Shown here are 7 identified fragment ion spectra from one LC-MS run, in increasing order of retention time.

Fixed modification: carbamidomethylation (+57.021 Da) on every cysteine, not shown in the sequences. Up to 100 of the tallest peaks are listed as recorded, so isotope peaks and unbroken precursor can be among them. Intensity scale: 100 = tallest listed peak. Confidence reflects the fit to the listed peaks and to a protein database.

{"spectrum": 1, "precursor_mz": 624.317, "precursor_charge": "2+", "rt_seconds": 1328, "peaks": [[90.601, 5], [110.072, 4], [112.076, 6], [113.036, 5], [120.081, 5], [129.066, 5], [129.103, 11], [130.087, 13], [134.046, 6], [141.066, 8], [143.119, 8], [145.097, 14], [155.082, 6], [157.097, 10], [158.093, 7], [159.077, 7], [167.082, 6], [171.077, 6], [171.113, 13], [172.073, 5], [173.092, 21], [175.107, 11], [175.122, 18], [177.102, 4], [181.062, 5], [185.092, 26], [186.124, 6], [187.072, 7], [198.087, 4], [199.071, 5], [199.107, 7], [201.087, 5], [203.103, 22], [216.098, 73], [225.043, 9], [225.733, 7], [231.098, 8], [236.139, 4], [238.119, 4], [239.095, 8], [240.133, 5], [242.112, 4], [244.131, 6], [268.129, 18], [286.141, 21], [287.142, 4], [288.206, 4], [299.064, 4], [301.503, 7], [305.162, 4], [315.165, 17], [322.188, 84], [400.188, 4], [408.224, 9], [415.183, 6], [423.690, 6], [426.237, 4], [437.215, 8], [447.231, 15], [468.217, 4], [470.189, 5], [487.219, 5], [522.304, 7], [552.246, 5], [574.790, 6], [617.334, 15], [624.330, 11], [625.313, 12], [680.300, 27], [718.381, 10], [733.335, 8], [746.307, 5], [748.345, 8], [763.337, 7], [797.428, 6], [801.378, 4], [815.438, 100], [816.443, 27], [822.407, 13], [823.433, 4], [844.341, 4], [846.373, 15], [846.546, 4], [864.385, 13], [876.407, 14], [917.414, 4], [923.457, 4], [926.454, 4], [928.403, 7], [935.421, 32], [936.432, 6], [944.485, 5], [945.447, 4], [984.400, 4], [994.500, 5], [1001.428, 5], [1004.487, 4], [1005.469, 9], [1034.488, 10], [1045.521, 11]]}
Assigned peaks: 175.122 y_1, 447.231 y_4, 617.334 y_6, 718.381 y_7, 815.438 y_8, 408.224 y_8++, 944.485 y_9, 1045.521 y_10, 203.103 b_2, 158.093 y_1-NH3, 797.428 y_8-H2O, 926.454 y_9-H2O, 185.092 b_2-H2O, 286.141 b_3-H2O, 415.183 b_4-H2O, 175.107 a_2, 287.142 b_3-H2O 13C, 816.443 y_8 13C
ID: TTTEPTGISANR 99%
Modifications: none | Explained intensity: 29% | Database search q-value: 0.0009

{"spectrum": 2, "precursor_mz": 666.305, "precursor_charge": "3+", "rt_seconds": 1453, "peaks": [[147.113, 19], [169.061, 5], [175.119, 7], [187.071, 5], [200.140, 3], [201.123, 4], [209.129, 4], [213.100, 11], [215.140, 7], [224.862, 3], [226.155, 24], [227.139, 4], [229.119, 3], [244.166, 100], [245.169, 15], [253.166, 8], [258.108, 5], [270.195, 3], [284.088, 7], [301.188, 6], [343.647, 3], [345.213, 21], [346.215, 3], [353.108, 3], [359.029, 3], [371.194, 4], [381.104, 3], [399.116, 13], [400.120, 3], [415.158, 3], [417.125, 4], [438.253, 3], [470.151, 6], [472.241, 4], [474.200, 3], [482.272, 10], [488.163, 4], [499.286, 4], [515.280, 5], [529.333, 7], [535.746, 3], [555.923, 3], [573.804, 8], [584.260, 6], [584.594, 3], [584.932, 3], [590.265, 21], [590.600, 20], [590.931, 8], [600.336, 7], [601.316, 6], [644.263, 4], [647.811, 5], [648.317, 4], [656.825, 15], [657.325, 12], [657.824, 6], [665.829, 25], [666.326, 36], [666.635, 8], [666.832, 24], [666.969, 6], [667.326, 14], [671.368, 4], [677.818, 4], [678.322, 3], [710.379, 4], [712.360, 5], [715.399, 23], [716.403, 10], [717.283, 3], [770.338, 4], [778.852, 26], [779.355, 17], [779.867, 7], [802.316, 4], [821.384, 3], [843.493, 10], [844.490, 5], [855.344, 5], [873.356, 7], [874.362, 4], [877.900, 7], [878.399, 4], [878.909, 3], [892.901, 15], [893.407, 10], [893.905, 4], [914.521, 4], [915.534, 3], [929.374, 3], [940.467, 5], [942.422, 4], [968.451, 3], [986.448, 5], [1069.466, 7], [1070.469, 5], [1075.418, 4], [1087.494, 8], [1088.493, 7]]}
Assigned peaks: 213.100 y_2, 415.158 y_4, 343.647 y_6++, 929.374 y_9, 644.263 y_12++, 590.265 y_16+++, 942.422 y_17++, 229.119 b_2, 710.379 b_6, 940.467 b_8, 892.901 b_16++, 647.811 b_12-NH3++, 201.123 a_2, 590.600 y_16+++ 13C, 590.931 y_16+++ 13C2, 648.317 b_12-NH3++ 13C, 893.407 b_16++ 13C, 893.905 b_16++ 13C2
ID: IDIRPDTEQGADRDSDHG 90%
Modifications: none | Explained intensity: 15% | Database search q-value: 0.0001

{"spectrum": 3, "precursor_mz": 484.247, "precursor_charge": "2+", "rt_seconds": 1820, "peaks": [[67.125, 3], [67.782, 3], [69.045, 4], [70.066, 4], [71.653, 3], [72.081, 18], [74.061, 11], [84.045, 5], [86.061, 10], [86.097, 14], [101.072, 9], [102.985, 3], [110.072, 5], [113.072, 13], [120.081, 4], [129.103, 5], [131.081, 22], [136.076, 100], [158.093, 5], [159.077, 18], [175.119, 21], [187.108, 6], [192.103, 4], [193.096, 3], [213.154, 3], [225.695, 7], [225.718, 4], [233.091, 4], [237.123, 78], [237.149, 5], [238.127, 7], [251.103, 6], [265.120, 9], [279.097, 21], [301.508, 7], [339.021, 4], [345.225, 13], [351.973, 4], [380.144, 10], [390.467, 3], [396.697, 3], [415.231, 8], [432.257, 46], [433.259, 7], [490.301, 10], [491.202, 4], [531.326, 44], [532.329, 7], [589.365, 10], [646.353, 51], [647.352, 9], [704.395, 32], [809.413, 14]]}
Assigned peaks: 175.119 y_1, 345.225 y_3, 432.257 y_4, 531.326 y_5, 646.353 y_6, 809.413 y_7, 159.077 b_2, 158.093 y_1-NH3, 415.231 y_4-NH3, 396.697 y_7-NH3++, 131.081 a_2, 187.108 internal VS, 237.123 internal TY-CO, 251.103 internal YD-CO, 265.120 internal TY, 279.097 internal YD, 380.144 internal TYD, 72.081 Imm-V, 74.061 Imm-T, 86.097 Imm-L/I, 136.076 Imm-Y, 238.127 internal TY-CO 13C, 433.259 y_4 13C, 532.329 y_5 13C, 647.352 y_6 13C
ID: GTYDVSGLR 99%
Modifications: none | Explained intensity: 76% | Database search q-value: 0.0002

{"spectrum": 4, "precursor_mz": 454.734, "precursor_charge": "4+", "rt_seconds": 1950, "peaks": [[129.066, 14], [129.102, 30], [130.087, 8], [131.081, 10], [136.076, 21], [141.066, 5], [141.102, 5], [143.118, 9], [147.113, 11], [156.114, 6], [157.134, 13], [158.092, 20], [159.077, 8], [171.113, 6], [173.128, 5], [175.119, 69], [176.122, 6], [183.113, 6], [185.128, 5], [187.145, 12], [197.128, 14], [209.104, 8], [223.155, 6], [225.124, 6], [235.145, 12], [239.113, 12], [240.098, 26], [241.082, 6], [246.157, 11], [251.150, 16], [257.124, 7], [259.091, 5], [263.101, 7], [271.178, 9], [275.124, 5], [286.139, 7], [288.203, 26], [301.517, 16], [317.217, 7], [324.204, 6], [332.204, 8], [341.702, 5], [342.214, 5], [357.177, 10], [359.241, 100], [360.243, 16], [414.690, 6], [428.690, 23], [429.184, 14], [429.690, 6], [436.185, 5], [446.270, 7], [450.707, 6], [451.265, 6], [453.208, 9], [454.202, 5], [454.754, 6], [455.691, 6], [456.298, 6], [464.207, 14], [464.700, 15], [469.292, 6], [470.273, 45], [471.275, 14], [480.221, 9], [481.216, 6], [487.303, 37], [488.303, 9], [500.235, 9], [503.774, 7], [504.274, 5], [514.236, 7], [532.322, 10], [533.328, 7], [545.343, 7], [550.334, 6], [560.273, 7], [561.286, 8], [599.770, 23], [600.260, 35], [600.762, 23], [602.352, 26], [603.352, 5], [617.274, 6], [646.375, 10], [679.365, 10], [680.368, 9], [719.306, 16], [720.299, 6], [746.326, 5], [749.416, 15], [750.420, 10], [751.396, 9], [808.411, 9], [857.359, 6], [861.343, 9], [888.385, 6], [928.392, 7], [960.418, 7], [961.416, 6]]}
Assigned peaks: 175.119 y_1, 288.203 y_2, 359.241 y_3, 487.303 y_4, 257.124 b_2, 600.260 b_5, 158.092 y_1-NH3, 271.178 y_2-NH3, 342.214 y_3-NH3, 469.292 y_4-H2O, 470.273 y_4-NH3, 239.113 b_2-H2O, 240.098 b_2-NH3, 719.306 b_6-H2O, 720.299 b_6-NH3, 857.359 b_7-NH3, 428.690 b_7-H2O++, 429.184 b_7-NH3++, 928.392 b_8-NH3, 464.207 b_8-H2O++, 464.700 b_8-NH3++, 514.236 b_9-NH3++, 599.770 b_11-H2O++, 143.118 internal AV-CO, 157.134 internal AL-CO, 171.113 internal AV, 185.128 internal AL, 209.104 internal HA, 275.124 internal HH, 286.139 internal GDL, 357.177 internal DLQ, 176.122 y_1 13C, 360.243 y_3 13C, 429.690 b_7-NH3++ 13C, 471.275 y_4-NH3 13C, 488.303 y_4 13C
ID: QQVDEHHAVGDLQALR 90%
Modifications: none | Explained intensity: 53% | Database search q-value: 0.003

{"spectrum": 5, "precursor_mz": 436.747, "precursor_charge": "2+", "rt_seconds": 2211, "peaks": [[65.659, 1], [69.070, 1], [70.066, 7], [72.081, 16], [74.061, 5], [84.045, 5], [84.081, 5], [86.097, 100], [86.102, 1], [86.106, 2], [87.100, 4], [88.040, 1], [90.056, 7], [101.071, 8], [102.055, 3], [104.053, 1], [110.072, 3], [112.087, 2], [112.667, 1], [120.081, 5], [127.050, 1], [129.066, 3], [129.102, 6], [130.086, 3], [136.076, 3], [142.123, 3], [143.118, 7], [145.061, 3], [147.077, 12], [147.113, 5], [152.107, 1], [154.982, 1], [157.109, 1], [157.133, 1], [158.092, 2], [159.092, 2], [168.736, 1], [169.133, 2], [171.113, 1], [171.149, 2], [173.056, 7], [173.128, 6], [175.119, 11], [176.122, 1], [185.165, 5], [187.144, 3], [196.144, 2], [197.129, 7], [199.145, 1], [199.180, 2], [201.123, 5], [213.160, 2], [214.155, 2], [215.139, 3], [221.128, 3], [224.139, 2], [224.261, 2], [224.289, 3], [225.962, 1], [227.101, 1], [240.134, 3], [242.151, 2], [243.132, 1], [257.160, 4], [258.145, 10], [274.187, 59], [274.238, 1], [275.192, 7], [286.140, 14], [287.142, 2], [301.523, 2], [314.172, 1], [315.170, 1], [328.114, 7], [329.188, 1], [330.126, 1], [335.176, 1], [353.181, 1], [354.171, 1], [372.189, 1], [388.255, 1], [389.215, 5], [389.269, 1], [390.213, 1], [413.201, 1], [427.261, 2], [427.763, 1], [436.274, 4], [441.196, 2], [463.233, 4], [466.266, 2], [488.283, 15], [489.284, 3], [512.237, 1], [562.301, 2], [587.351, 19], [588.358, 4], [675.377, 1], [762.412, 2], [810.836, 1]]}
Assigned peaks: 175.119 y_1, 274.187 y_2, 389.215 y_3, 488.283 y_4, 587.351 y_5, 173.056 b_2, 286.140 b_3, 157.109 y_1-H2O, 158.092 y_1-NH3, 257.160 y_2-NH3, 372.189 y_3-NH3, 466.266 b_5-H2O, 88.040 a_1, 145.061 a_2, 258.145 a_3, 143.118 internal GL-CO, 171.113 internal GL, 171.149 internal VV-CO, 185.165 internal LV-CO, 199.145 internal VV, 213.160 internal LV, 314.172 internal VVD, 72.081 Imm-V, 86.097 Imm-L/I, 112.087 Imm-R-NH3, 87.100 Imm-L/I 13C, 176.122 y_1 13C, 275.192 y_2 13C, 287.142 b_3 13C, 489.284 y_4 13C, 588.358 y_5 13C
ID: DGLVVDVR 99%
Modifications: none | Explained intensity: 63% | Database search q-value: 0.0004

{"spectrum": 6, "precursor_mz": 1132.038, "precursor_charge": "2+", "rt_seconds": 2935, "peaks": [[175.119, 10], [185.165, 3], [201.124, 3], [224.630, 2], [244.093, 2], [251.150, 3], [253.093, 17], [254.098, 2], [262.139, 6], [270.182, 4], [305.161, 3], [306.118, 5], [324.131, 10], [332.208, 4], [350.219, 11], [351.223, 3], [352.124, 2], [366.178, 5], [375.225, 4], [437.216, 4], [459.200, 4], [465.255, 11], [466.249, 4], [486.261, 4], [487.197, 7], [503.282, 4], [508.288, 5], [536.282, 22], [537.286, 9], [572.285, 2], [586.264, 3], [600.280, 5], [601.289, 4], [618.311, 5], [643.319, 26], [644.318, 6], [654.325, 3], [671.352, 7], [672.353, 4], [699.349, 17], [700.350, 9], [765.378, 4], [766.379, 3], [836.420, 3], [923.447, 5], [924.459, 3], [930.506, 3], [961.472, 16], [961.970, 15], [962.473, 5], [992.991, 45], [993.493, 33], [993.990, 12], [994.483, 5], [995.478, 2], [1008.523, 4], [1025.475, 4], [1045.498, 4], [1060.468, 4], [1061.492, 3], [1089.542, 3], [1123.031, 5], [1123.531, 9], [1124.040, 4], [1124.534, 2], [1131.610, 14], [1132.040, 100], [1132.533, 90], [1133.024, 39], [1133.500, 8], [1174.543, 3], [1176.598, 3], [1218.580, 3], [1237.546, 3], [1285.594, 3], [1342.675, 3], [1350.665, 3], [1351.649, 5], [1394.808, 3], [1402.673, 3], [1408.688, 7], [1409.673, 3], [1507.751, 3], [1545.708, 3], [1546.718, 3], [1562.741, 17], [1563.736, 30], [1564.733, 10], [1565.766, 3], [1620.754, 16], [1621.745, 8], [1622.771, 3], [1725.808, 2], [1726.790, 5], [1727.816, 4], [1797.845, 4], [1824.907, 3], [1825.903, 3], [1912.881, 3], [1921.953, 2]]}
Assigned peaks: 175.119 y_1, 572.285 y_4, 643.319 y_5, 1045.498 y_9, 1174.543 y_10, 992.991 y_17++, 1089.542 b_9, 1218.580 b_10, 1620.754 b_14, 305.161 y_2-NH3, 1797.845 y_15-NH3, 1123.031 prec-H2O++, 1123.531 prec-NH3++, 1132.040 prec++, 644.318 y_5 13C, 993.493 y_17++ 13C, 993.990 y_17++ 13C2, 994.483 y_17++ 13C3, 1124.040 prec-NH3++ 13C, 1124.534 prec-NH3++ 13C2, 1132.533 prec++ 13C, 1621.745 b_14 13C
ID: YDLGQQRVEELSSDASYFR 90%
Modifications: none | Explained intensity: 45% | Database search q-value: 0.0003

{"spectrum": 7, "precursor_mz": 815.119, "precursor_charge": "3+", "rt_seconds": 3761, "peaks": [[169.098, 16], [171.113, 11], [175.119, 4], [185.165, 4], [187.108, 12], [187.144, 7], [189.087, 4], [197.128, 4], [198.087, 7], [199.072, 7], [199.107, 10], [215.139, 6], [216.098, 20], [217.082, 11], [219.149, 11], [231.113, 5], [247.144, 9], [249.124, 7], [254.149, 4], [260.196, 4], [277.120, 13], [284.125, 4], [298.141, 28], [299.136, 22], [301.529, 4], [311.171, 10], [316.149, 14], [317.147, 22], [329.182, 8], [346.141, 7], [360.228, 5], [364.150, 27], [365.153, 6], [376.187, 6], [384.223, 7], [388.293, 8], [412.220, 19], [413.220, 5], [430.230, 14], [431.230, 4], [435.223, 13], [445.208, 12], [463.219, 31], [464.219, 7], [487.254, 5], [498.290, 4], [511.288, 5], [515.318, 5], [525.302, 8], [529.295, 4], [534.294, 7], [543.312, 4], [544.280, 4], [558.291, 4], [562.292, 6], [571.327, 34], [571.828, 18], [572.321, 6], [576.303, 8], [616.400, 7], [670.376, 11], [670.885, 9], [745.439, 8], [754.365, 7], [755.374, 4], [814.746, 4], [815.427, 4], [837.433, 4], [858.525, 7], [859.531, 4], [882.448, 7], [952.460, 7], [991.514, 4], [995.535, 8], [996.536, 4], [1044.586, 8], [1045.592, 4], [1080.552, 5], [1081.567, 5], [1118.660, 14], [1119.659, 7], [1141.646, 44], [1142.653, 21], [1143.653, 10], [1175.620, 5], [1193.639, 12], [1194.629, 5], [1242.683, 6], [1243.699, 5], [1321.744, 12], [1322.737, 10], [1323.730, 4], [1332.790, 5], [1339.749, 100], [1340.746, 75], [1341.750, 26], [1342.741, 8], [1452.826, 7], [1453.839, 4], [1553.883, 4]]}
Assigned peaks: 260.196 y_2, 388.293 y_3, 616.400 y_5, 745.439 y_6, 858.525 y_7, 1044.586 y_9, 1141.646 y_10, 571.327 y_10++, 1242.683 y_11, 1339.749 y_12, 670.376 y_12++, 1452.826 y_13, 1553.883 y_14, 187.108 b_2, 316.149 b_3, 463.219 b_4, 562.292 b_5, 991.514 b_9, 1321.744 y_12-H2O, 169.098 b_2-H2O, 298.141 b_3-H2O, 445.208 b_4-H2O, 544.280 b_5-H2O, 435.223 a_4, 534.294 a_5, 171.113 internal PT-CO, 187.144 internal LT-CO, 189.087 internal SE-CO, 197.128 internal LT-H2O, 198.087 internal TN-H2O, 199.072 internal SE-H2O, 199.107 internal PT, 215.139 internal LT, 216.098 internal TN, 217.082 internal SE, 219.149 internal FV-CO, 247.144 internal FV, 249.124 internal EF-CO, 277.120 internal EF, 284.125 internal PGE, 299.136 internal TNT-H2O, 311.171 internal LTN-H2O, 317.147 internal TNT, 329.182 internal LTN, 346.141 internal SEF-H2O, 360.228 internal FVL, 364.150 internal SEF, 376.187 internal EFV, 430.230 internal LTNT, 365.153 internal SEF 13C, 431.230 internal LTNT 13C, 464.219 b_4 13C, 571.828 y_10++ 13C, 859.531 y_7 13C, 1045.592 y_9 13C, 1142.653 y_10 13C, 1143.653 y_10 13C2, 1322.737 y_12-H2O 13C, 1323.730 y_12-H2O 13C2, 1340.746 y_12 13C, 1341.750 y_12 13C2, 1453.839 y_13 13C
ID: VSEFVLTNTLPTPGELELDKIK 99%
Modifications: none | Explained intensity: 79% | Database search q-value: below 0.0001

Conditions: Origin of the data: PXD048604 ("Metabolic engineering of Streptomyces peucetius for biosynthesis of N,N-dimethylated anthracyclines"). Source organism: Streptomyces peucetius subsp. caesius. Enzymatic digestion was performed using trypsin. Instrument: Q Exactive HF; fragmentation: HCD.